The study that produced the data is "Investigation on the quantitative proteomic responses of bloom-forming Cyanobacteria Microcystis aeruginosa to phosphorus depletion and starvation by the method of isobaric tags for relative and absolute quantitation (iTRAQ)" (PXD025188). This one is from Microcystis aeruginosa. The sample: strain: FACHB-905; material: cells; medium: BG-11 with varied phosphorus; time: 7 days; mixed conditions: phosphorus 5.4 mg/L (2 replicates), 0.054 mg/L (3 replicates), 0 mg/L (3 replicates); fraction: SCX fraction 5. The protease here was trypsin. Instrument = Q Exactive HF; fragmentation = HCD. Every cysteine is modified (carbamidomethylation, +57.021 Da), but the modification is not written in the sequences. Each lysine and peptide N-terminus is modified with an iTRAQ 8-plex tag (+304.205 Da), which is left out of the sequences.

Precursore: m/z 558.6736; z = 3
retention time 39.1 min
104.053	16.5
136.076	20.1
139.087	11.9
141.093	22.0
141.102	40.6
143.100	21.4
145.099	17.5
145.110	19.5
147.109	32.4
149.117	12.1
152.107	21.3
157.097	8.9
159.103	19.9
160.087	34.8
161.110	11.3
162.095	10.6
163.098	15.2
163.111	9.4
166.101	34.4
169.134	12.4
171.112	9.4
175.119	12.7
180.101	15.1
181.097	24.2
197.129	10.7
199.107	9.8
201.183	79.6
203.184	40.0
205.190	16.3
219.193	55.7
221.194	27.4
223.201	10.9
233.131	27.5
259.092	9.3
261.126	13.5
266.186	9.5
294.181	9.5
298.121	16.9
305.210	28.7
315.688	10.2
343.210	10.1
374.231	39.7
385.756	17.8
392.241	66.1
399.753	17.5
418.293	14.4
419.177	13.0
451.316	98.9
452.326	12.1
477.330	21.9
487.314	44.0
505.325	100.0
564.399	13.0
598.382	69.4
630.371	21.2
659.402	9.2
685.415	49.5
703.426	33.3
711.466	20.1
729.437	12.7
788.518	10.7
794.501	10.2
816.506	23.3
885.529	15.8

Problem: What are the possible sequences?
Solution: SIPTLM(ox)IFK, 99%

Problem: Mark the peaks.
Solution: b(2)+ (505.325), y(1)+ (451.316), y(2)+ (598.382), b(1)+ (392.241), b(4)-H2O+ (685.415), b(2)-H2O+ (487.314), b(4)+ (703.426), intact tag (305.210), b(5)+ (816.506), a(2)+ (477.330), y(3)+ (711.466), immonium M (104.053), a(5)+ (788.518), y(4)-CH4SO+ (794.501)